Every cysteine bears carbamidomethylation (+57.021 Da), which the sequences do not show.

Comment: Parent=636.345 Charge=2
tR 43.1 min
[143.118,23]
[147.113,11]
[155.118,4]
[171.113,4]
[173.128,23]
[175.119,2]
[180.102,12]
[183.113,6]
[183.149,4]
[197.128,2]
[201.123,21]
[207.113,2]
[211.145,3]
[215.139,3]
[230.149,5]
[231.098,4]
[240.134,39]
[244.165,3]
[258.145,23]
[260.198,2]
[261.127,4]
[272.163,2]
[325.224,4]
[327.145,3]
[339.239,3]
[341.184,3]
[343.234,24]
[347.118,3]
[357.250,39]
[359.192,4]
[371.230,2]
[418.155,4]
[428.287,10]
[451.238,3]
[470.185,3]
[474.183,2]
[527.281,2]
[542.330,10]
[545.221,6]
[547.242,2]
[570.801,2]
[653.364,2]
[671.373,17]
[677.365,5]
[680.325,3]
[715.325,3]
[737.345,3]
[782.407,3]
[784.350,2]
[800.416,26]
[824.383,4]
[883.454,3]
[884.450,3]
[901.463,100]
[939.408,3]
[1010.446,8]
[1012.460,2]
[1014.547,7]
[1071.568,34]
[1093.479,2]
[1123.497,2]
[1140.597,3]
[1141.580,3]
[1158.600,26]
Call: LSGITEENAPLK
Match probability: 99%
Formula: C55H94N14O20 | Bond coverage: 11 of 11 | Peptide ends: one end was not made by the enzyme | Residues whose order the peaks leave open: none
Fragment assignments: 901.463 [y8+], 357.250 [y3+], 240.134 [b3-H2O+], 1071.568 [y10+], 800.416 [y7+], 1158.600 [y11+], 343.234 [a4+], 258.145 [b3+], 173.128 [a2+], 143.118 [internal-GI-CO], 201.123 [b2+], 671.373 [y6+], 147.113 [y1+], 542.330 [y5+], 428.287 [y4+], 1014.547 [y9+], 183.113 [b2-H2O+], 230.149 [a3+], 359.192 [internal-SGIT], 171.113 [internal-GI], 231.098 [internal-TE], 183.149 [internal-PL-CO], 884.450 [y8-H2O+ M+1], 451.238 [y8++], 211.145 [internal-PL], 883.454 [y8-H2O+], 339.239 [y3-H2O+], 215.139 [internal-IT], 782.407 [y7-H2O+], 1141.580 [y11-NH3+], 1140.597 [y11-H2O+], 371.230 [b4+], 570.801 [y11-H2O++], 197.128 [internal-IT-H2O], 527.281 [y10-H2O++], 260.198 [y2+], 653.364 [y6-H2O+], 474.183 [internal-TEEN], 272.163 [internal-GIT]

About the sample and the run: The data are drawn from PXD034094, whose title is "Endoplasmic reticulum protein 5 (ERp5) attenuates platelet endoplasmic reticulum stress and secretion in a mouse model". The sample was obtained from Mus musculus. The sample: genotype: wild type; material: platelet releasate; treatment: thrombin 0.5 U/ml; time: 5 min; sex: male. Digestion protease: trypsin. Instrument used: Q Exactive HF. Fragmentation used: HCD.